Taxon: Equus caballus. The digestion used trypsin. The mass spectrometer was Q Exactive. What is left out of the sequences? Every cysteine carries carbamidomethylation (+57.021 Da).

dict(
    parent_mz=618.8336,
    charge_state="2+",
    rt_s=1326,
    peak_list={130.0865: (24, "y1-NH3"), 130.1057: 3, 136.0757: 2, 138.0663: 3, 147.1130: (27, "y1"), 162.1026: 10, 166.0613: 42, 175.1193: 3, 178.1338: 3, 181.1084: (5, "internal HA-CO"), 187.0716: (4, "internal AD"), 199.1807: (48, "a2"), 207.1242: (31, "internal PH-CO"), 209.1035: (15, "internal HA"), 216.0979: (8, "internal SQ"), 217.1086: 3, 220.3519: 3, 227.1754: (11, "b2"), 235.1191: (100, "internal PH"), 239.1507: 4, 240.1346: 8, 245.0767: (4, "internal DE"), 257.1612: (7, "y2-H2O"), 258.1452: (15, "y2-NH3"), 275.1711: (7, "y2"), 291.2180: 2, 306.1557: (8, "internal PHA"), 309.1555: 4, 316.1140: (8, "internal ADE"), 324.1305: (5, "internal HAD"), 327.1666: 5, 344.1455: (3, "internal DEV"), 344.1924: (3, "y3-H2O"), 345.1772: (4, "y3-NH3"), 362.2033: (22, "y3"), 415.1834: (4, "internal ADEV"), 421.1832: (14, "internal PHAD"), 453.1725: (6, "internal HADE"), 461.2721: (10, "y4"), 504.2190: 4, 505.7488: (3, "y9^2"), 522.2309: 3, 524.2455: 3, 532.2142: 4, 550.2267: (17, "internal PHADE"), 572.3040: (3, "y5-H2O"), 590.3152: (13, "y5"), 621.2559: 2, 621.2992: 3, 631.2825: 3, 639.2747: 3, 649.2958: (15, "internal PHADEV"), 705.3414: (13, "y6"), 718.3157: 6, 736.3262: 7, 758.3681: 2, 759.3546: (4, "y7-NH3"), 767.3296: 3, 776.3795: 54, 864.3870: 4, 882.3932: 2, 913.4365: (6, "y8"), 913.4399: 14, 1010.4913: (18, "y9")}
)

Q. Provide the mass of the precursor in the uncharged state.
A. The neutral mass is 1235.653 Da, from (m/z − 1.00728) × 2.

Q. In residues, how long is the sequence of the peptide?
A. 11 residues in total.

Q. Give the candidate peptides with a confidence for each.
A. LLPHADEVSQK
Reliability: 0.99

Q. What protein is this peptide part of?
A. Apolipoprotein A-IV (APOA4, F6RZ27), residues 116 to 126.

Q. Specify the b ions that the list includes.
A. b2.

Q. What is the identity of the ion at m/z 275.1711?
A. m/z: 275.1711 | Ion: y2 | Description: the last 2 residues (QK), charge 1+

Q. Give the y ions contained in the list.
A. y1, y2, y3, y4, y5, y6, y8 and y9.